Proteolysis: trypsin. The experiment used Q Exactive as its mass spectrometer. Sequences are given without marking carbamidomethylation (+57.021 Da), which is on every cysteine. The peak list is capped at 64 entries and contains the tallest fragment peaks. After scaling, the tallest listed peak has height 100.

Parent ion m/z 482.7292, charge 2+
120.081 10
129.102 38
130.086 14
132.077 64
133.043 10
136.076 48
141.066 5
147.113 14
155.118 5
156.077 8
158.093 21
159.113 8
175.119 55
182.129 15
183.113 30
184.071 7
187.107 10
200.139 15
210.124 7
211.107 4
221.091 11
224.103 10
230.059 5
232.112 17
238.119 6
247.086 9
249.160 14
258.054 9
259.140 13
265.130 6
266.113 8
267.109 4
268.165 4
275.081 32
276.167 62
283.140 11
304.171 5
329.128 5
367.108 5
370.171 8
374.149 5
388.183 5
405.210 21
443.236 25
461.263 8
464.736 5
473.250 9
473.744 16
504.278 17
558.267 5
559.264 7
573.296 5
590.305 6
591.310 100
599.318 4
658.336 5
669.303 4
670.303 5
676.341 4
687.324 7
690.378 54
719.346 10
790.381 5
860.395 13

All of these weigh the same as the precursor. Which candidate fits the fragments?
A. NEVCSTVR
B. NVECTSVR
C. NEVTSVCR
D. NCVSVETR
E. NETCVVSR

(D)
Matched fragment ions of the b and y series: 1 for A, 1 for B, 1 for C, 8 for D and 1 for E.

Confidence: high, 99%
What each peak is: {"591.310": "y5", "276.167": "y2", "175.119": "y1", "690.378": "y6", "275.081": "b2", "158.093": "y1-17", "405.210": "y3", "504.278": "y4", "259.140": "y2-17", "133.043": "C(cam) immonium", "187.107": "internal VS", "247.086": "a2", "258.054": "b2-17", "159.113": "internal VS-28", "374.149": "b3", "388.183": "y3-17", "573.296": "y5-18"}